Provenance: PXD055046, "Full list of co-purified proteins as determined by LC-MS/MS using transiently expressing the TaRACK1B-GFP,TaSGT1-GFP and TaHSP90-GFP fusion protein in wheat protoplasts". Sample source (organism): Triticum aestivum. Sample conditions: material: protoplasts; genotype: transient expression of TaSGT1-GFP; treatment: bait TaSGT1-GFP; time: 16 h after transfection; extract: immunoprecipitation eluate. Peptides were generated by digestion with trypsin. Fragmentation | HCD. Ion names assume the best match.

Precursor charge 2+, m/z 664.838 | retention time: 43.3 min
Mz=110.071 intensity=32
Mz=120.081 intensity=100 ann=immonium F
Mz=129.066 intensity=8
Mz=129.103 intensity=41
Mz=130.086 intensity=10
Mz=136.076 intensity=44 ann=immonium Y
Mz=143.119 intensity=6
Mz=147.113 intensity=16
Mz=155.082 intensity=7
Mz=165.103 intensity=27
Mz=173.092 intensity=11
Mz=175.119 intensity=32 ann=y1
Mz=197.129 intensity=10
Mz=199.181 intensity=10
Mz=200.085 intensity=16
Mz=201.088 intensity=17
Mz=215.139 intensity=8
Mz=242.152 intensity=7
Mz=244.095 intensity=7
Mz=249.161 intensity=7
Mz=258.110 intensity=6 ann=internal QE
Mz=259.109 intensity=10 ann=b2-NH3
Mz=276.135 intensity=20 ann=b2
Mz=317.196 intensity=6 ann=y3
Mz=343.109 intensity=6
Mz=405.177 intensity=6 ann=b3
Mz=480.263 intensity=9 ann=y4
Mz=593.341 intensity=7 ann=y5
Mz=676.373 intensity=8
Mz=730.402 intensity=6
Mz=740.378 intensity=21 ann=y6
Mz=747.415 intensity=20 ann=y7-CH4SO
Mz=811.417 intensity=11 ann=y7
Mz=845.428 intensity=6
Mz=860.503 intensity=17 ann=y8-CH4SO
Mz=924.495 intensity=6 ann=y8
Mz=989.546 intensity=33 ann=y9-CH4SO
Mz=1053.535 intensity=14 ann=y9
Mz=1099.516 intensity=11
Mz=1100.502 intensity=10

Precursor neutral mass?
Applying (m/z − 1.00728) × 2 yields 1327.661 Da.

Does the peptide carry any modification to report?
Yep: oxidation on M6.

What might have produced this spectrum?
FQELAM(+15.99)LYAAR
Probability: 0.99

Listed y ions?
y1, y3, y4, y5, y6, y7, y8 and y9.

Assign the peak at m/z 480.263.
The peak at m/z 480.263 belongs to y4, i.e. the last 4 residues (YAAR), charge 1+.

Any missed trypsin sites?
Zero.

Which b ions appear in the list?
b2 and b3.